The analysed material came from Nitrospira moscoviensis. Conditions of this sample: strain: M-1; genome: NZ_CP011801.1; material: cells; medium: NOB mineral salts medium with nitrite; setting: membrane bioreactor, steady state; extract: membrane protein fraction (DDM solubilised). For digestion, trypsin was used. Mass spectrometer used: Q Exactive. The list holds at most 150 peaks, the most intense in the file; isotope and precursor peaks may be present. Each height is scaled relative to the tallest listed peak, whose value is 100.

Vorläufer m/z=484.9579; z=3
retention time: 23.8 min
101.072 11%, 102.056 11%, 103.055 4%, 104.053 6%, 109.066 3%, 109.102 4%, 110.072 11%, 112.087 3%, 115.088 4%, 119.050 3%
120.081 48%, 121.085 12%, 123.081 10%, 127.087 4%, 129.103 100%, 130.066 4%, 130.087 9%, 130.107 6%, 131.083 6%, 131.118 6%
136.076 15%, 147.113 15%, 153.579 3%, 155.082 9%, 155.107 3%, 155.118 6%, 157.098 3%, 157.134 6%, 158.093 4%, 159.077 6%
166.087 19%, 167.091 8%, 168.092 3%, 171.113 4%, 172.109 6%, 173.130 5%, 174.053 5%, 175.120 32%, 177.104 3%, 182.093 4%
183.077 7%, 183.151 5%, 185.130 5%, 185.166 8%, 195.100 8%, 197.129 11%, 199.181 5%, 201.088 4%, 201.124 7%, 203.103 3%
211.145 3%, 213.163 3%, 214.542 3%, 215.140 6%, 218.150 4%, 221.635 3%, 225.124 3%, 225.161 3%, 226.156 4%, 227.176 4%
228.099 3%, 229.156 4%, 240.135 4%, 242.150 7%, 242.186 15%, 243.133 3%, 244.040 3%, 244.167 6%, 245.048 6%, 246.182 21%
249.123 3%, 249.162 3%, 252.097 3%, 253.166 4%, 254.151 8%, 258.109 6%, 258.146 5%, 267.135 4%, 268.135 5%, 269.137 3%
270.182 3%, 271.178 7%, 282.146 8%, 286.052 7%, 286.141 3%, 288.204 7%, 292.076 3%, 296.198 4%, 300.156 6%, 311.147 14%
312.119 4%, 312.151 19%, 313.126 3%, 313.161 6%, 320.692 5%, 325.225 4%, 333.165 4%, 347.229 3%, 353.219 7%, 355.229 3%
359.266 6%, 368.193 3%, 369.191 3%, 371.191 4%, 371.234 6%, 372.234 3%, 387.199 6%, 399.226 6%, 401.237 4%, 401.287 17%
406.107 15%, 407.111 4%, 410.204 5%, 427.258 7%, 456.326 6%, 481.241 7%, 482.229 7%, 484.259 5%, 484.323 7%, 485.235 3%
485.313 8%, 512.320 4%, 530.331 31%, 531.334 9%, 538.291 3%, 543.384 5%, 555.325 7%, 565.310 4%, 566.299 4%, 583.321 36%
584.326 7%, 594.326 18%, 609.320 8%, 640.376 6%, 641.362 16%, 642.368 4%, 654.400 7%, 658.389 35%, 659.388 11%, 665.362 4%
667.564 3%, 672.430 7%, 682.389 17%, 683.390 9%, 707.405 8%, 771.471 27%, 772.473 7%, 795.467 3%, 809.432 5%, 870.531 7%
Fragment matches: 101.072 [Imm-Q], 102.056 [Imm-E], 112.087 [Imm-R-NH3], 158.093 [y1-NH3], 175.120 [y1], 254.151 [internal-GPV], 271.178 [y2-NH3], 288.204 [y2], 296.198 [internal-PVV], 320.692 [y5-H2O(2+)], 353.219 [internal-GPVV], 368.193 [internal-NGPV], 369.191 [b4-H2O], 371.191 [internal-LQE], 387.199 [b4], 401.287 [y3], 427.258 [y7-NH3(2+)], 512.320 [y4-H2O], 530.331 [y4], 531.334 [y4 isotope], 555.325 [a6], 565.310 [b6-H2O], 566.299 [b6-NH3], 583.321 [b6], 584.326 [b6 isotope], 640.376 [y5-H2O], 641.362 [y5-NH3], 642.368 [y5-NH3 isotope], 658.389 [y5], 659.388 [y5 isotope], 665.362 [b7-NH3], 682.389 [b7], 683.390 [b7 isotope], 771.471 [y6], 772.473 [y6 isotope], 795.467 [b8]
Potential peptides:
- KSNGPVVLQELIR	99%
Modifications: none
Calculated mass: 1451.8460 Da
Mass error: +4.0 ppm
Share of listed intensity explained: 31%
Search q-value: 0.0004
Source protein: Holliday junction branch migration complex subunit RuvA (ruvA, A0A0K2G854)
Protein positions: 181-193
Protein's organism: Nitrospira moscoviensis